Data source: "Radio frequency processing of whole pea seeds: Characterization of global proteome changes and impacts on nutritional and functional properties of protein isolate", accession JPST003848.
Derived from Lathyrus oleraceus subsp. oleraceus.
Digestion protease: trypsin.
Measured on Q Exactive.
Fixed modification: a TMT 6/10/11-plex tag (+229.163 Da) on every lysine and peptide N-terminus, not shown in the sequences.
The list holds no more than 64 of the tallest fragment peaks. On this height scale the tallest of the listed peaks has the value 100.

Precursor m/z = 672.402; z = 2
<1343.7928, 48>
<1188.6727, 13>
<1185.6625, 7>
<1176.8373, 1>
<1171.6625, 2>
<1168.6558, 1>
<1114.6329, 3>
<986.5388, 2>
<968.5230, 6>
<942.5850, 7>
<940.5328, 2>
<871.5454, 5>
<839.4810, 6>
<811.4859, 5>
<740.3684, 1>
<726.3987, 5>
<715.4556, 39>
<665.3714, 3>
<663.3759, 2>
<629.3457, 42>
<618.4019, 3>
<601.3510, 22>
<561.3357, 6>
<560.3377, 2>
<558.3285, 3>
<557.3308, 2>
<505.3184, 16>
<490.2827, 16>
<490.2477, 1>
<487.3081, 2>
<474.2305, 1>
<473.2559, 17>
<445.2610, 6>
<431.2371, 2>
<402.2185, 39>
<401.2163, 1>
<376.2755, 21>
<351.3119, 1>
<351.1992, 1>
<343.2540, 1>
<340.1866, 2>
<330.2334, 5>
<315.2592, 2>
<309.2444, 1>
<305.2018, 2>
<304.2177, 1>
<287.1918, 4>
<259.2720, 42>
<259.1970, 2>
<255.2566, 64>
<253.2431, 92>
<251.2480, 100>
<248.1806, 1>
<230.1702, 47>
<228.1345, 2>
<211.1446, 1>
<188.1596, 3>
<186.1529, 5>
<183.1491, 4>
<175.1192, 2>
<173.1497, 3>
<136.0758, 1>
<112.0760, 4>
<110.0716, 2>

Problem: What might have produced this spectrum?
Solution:
1. DGLNPLEK, probability 95%

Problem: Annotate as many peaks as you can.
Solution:
- 230.1702: whole tag
- 340.1866: int PLE
- 376.2755: y1
- 402.2185: b2
- 487.3081: a3
- 505.3184: y2
- 601.3510: a4
- 618.4019: y3
- 629.3457: b4
- 715.4556: y4
- 726.3987: b5
- 811.4859: y5-H2O
- 839.4810: b6
- 940.5328: a7
- 942.5850: y6
- 968.5230: b7
- 1343.7928: prec